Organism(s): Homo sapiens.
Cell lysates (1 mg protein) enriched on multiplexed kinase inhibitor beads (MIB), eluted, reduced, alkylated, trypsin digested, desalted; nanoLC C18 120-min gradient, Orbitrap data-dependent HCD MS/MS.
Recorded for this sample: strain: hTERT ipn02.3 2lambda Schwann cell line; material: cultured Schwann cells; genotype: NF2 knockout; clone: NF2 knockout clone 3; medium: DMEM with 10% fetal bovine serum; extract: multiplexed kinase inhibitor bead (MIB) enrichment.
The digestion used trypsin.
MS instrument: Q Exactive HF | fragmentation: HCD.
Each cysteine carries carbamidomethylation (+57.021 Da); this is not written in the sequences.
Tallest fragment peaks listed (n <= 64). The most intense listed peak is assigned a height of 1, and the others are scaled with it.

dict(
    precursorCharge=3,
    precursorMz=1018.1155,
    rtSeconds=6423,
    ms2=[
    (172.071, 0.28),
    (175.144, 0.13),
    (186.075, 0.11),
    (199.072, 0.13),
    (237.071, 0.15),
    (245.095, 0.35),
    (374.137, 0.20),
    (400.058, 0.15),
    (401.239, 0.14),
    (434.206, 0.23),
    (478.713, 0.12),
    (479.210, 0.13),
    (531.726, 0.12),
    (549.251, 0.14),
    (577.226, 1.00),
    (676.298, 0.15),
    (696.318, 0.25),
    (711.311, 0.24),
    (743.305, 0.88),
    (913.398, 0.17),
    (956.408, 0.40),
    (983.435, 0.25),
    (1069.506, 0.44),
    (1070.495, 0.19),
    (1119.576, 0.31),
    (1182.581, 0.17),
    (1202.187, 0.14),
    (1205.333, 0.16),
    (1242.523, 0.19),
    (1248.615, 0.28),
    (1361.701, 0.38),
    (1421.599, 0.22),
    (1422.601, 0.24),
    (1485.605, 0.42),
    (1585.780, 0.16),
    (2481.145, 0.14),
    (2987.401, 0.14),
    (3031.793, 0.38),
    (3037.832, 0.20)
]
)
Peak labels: 374.137: int. PM(ox)E; 549.251: y(5); 696.318: y(6); 711.311: y(13)-64^2; 743.305: y(13)^2; 956.408: b(9); 983.435: y(9); 1069.506: b(10); 1182.581: b(11); 1421.599: y(13)-64; 1422.601: y(13)-64+i; 1485.605: y(13)
Top hit: VPNDCLGEALINGDVPM(ox)EEATDFSEADK, fairly high, 90%
Modifications: oxidation on M17
Chemical formula: C127H198N32O51S2
Calculated monoisotopic mass: 3051.3325 Da
Matched intensity: 39%
Cleavages seen: 7 of 27
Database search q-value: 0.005
Source protein: Serine/threonine-protein kinase D2 (PRKD2, Q9BZL6)
Taxon: Homo sapiens
Precursor neutral mass: 3051.325 Da
Residues the ladder does not order: V1-A9, N12-V15, P16-E19, A20-D22, S24-K28